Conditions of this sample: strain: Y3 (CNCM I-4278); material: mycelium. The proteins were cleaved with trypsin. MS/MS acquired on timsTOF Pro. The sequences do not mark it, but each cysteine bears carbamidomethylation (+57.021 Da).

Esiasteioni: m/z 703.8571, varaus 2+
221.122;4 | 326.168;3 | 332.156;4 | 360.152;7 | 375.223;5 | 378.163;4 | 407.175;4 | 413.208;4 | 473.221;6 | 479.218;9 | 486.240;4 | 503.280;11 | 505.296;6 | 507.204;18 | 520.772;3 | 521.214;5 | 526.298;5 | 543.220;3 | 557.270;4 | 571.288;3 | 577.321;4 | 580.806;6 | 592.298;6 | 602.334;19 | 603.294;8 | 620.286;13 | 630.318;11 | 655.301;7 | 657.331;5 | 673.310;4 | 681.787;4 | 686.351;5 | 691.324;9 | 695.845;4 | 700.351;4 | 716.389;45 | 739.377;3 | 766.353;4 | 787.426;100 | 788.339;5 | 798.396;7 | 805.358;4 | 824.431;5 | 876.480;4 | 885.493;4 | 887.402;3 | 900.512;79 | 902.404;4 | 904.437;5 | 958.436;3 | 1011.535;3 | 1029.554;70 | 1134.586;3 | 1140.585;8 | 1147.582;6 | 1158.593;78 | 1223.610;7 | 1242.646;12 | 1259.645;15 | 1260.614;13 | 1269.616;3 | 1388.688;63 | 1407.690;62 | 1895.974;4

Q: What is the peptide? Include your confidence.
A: FTEELANVQLDK - confident

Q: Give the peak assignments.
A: y3 +LDK = 375.223; y4 +Q = 503.280; y6 +NV = 716.389; y7 +A = 787.426; y8 +L = 900.512; y9 +E = 1029.554; y10 +E = 1158.593; y11 +T = 1259.645; y11^2 = 630.318; b3 +FTE = 378.163; b4 +E = 507.204; b5 +L = 620.286; b6 +A = 691.324; b7 +N = 805.358; b8 +V = 904.437; b11 +QLD = 1260.614; y9-H2O = 1011.535; y10-H2O = 1140.585; y10-NH3^2 = 571.288; b3-H2O = 360.152; b6-H2O = 673.310; b7-NH3 = 788.339; b8-NH3 = 887.402; a5 = 592.298; int TEEL = 473.221

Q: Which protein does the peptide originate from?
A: SPX domain-containing protein (PDIGIT_LOCUS4102, A0A9W4U7U1), residues 53 to 64.

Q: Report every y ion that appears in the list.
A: y3, y4, y6, y7, y8, y9, y10 and y11.

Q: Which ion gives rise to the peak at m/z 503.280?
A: It is y4 at m/z 503.280: the last 4 residues (QLDK), charge 1+.

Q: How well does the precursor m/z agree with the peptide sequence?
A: The theoretical value, m/z 703.8617, yields a relative error of -6.6 ppm.